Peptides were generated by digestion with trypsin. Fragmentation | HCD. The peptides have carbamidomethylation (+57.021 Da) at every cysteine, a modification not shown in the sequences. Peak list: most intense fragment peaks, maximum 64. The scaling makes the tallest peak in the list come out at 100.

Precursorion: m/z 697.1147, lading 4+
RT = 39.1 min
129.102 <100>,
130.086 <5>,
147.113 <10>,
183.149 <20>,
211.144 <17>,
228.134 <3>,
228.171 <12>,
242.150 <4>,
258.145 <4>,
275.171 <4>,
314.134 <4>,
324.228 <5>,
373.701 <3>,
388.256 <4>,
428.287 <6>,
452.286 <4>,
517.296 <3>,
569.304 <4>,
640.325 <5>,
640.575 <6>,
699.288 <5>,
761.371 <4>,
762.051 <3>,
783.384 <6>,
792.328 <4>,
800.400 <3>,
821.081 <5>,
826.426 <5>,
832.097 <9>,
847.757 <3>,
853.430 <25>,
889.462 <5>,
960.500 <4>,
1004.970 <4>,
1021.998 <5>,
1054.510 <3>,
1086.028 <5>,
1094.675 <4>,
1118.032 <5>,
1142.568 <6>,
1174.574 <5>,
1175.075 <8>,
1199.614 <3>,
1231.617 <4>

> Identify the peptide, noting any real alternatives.
VKPLLQVTRQEEEM[+15.9949]QAKEDELQK, confident

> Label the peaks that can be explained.
129.102 -> y1-H2O+, 130.086 -> y1-NH3+, 147.113 -> y1+, 211.144 -> b2-NH3+, 228.171 -> b2+, 258.145 -> y2-NH3+, 275.171 -> y2+, 324.228 -> internal-PLL, 388.256 -> y3+, 452.286 -> internal-PLLQ, 517.296 -> y4+, 640.325 -> y21++++, 640.575 -> y21++++ iso1, 761.371 -> y6+, 783.384 -> y19+++, 821.081 -> y20+++, 853.430 -> y21+++, 889.462 -> y7+, 960.500 -> y8+, 1086.028 -> y18-CH4SO++, 1118.032 -> y18++, 1142.568 -> y19-CH4SO++, 1174.574 -> y19++, 1175.075 -> y19++ iso1